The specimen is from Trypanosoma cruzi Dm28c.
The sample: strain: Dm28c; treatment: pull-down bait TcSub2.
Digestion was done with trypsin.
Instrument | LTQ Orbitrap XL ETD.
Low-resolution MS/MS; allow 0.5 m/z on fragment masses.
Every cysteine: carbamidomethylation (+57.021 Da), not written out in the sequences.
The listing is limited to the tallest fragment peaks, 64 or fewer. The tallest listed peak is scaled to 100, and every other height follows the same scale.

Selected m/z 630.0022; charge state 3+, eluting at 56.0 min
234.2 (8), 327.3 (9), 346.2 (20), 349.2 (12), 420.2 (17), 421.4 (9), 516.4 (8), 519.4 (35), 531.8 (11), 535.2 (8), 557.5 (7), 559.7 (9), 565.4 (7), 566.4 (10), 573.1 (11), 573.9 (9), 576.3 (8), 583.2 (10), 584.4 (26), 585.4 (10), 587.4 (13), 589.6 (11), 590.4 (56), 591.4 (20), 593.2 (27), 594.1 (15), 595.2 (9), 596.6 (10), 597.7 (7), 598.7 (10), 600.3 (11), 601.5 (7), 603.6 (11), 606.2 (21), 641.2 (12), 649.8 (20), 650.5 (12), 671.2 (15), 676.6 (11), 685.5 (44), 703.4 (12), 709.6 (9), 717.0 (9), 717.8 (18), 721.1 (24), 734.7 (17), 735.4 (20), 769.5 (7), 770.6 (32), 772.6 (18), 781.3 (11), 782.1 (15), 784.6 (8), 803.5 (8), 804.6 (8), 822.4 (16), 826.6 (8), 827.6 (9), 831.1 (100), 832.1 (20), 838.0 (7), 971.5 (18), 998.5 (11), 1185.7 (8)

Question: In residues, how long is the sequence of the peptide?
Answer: Peptide length = 17 residues.

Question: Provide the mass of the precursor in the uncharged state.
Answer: Subtract 1.00728 from the m/z and multiply the result by 3: 1886.985 Da.

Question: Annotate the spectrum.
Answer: y2 234.2 | y3 349.2 | y4 420.2 | y5 519.4 | y6 590.4 | y7 703.4 | y10++ 531.8 | y13++ 717.0 | y14++ 781.3 | y15++ 831.1 | b3 327.3 | b5 584.4 | b7 826.6 | b10 1185.7 | b10++ 593.2 | b11++ 649.8 | b12++ 685.5 | b14++ 770.6 | y14-H2O++ 772.6 | b5-H2O 566.4 | b12-H2O++ 676.6 | b5 13C 585.4 | y6 13C 591.4

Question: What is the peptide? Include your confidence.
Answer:
1. NLVEKEITEELAVADSK (confidence 0.99)

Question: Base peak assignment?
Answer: The peak at m/z 831.1 is assigned to y15++, which represents the last 15 residues (VEKEITEELAVADSK), charge 2+.